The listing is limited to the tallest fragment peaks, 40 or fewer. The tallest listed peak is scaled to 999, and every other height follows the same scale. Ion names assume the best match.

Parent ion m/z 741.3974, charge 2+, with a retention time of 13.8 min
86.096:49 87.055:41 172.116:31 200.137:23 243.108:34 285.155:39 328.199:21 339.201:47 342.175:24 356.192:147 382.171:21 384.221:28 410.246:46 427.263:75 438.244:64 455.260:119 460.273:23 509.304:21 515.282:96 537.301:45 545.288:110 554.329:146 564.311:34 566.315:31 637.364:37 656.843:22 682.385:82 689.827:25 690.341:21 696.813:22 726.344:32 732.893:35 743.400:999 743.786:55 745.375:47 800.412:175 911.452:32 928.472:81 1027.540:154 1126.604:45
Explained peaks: 86.096 (immonium L/I); 87.055 (immonium N); 243.108 (int. GNA); 285.155 (b3); 328.199 (a4); 342.175 (int. GNAV); 356.192 (b4); 384.221 (int. NAVV); 427.263 (a5); 455.260 (b5); 460.273 (y4); 537.301 (b6-NH3); 554.329 (b6); 682.385 (b7); 732.893 (precursor-NH3(2+)); 800.412 (y8); 911.452 (y9-NH3); 928.472 (y9); 1027.540 (y10); 1126.604 (y11)
Proposed peptide: IGNAVVQPGGEEAIK [90%]
Precursor mass error: -5.6 ppm
Backbone bonds with an ion: 6 of 14
Organism: Methylotuvimicrobium alcaliphilum
Residues the ladder does not order: I1-N3, P8-E11, E12-K15

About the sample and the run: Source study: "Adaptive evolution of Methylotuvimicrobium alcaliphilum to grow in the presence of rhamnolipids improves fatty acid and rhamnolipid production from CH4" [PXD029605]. Species sampled: Methylotuvimicrobium alcaliphilum 20Z. Recorded for this sample: material: cells; medium: Pi medium with methane. The digestion used trypsin. The spectra were recorded on 6550 iFunnel Q-TOF LC/MS.